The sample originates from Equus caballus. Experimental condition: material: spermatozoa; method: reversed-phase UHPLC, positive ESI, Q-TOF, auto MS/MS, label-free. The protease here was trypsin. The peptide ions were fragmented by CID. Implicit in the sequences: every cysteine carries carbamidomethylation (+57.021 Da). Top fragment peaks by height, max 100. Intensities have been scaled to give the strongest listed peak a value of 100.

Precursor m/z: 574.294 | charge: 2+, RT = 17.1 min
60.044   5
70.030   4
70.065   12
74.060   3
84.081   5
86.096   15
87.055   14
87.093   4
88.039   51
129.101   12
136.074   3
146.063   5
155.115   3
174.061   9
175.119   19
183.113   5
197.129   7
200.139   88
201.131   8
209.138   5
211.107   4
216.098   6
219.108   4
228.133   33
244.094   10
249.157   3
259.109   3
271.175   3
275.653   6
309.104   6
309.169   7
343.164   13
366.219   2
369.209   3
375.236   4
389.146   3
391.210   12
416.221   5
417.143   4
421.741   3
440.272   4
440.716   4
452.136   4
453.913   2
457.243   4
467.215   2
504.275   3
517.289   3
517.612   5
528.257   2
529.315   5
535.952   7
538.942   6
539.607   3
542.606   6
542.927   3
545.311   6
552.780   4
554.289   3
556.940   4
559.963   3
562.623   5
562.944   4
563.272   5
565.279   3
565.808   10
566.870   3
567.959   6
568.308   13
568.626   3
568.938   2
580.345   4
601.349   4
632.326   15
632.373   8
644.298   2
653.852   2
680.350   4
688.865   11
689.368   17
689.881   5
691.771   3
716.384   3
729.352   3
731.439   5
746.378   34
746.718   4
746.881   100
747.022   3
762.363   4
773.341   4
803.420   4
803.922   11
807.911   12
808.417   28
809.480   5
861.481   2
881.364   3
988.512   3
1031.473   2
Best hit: [Acetyl]-MNEVKESLR
Certainty: 90%
Competing matches: -
Modified residues: acetylation on the N-terminus | Elemental formula: C47H82N14O17S | Calculated monoisotopic mass: 1146.5703 Da | Bond coverage: 6 of 8 | Source protein: Sperm acrosome associated 9 (SPACA9, F6V308) | Position in protein: 1-9 | Order not fixed by the main ion series: N2-E3, S7-L8
Matched peaks:
y1 175.119
y3 375.236
y4 504.275
y5 632.373
y6 731.439
y6^2 366.219
b1 174.061
b3 417.143
b5 644.298
b6 773.341
y2-17 271.175
y7-18^2 421.741
a1 146.063
a3 389.146
precursor-18^2 565.279
imm S 60.044
imm K-17 84.081
imm L/I 86.096
imm N 87.055